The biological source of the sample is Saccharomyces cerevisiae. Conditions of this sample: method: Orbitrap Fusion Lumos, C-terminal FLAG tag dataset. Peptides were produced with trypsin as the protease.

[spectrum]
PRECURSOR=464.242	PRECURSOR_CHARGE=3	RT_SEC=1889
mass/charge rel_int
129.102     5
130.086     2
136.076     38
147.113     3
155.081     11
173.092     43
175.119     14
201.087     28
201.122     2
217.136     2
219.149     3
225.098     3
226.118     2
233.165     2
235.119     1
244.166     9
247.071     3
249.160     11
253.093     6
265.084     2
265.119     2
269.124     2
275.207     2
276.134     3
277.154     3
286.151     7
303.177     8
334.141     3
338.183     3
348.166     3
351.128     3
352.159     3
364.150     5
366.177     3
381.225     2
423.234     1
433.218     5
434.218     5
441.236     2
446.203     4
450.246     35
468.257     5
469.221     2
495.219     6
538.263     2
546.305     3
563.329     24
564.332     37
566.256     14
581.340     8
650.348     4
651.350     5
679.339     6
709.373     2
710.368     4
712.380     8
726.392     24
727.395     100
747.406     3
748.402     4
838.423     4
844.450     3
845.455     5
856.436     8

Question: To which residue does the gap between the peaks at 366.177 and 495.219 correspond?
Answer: The match is glutamate (E): gap 129.042, residue mass 129.043.

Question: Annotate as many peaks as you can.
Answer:
147.113: y1 +K
244.166: y2 +P
381.225: y3 +H
468.257: y4 +S
581.340: y5 +L
712.380: y6 +M
253.093: b2 +HD
366.177: b3 +L
495.219: b4 +E
566.256: b5 +A
679.339: b6 +L
129.102: y1-H2O
130.086: y1-NH3
450.246: y4-H2O
226.118: y4-NH3++
563.329: y5-H2O
348.166: b3-H2O
225.098: a2
338.183: a3
538.263: a5
651.350: a6
469.221: internal-MLSH

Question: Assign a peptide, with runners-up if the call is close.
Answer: HDLEALMLSHPK (0.99)

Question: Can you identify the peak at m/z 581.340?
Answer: m/z: 581.340 | Ion: y5 | Description: the last 5 residues (LSHPK), charge 1+

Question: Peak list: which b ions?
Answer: b2, b3, b4, b5 and b6.

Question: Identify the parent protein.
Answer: RNA exonuclease 4 (REX4, Q08237), residues 208 to 219.